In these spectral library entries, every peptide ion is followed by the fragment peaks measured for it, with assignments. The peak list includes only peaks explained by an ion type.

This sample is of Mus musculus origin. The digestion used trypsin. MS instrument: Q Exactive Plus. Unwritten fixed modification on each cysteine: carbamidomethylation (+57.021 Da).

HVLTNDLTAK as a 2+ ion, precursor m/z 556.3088
84.08 (16) (immonium K-NH3) | 86.10 (26) (immonium L/I) | 88.04 (5) (immonium D) | 110.07 (93) (immonium H) | 129.10 (26) (y(1)-H2O)
130.09 (12) (y(1)-NH3) | 147.11 (21) (y(1)) | 197.13 (2) (internal LT-H2O) | 200.14 (4) (y(2)-H2O) | 209.14 (100) (a(2))
215.14 (2) (internal LT) | 218.15 (19) (y(2)) | 237.13 (62) (b(2)) | 313.11 (2) (internal TND-H2O) | 319.20 (18) (y(3))
331.12 (4) (internal TND) | 332.21 (18) (b(3)-H2O) | 340.67 (3) (b(6) 2+) | 350.22 (6) (b(3)) | 432.28 (13) (y(4))
438.73 (4) (b(8)-H2O 2+) | 444.21 (11) (internal LTND) | 447.73 (2) (b(8) 2+) | 529.30 (4) (y(5)-H2O) | 547.31 (7) (y(5))
565.31 (3) (b(5)) | 661.35 (6) (y(6)) | 680.34 (19) (b(6)) | 762.40 (14) (y(7)) | 793.42 (6) (b(7))
857.48 (5) (y(8)-H2O) | 875.48 (50) (y(8)) | 974.55 (15) (y(9))
Posterior probability: 99%